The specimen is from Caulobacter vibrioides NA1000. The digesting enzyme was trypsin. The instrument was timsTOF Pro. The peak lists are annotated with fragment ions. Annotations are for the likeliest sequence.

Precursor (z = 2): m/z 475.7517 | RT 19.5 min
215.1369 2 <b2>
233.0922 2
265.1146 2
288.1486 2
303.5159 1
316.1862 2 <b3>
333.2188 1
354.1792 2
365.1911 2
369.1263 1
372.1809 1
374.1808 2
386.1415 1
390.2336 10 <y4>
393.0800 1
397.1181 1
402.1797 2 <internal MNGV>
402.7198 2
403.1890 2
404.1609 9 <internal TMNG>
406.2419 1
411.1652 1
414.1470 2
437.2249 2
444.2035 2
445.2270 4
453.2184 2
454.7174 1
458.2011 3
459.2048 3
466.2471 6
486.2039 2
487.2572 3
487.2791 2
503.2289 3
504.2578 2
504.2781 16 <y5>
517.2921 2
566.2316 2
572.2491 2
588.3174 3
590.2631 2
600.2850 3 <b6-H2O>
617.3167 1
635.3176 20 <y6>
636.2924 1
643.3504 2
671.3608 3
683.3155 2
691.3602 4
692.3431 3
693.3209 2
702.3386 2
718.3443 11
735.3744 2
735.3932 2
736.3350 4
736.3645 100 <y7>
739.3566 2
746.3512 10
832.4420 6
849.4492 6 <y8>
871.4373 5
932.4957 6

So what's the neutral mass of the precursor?
949.489 Da, the result of (m/z minus 1.00728) times 2.

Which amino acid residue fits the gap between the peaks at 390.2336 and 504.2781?
The observed gap, 114.0445, agrees with the residue mass of asparagine (N), 114.0429.

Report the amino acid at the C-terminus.
K, that is, lysine.

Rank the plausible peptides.
TLTMNGVSK (secure)

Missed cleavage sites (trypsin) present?
No.

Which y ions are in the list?
y4, y5, y6, y7 and y8.

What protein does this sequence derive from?
Aminotransferase (CCNA_01603, A0A0H3C8I0), residues 231 to 239.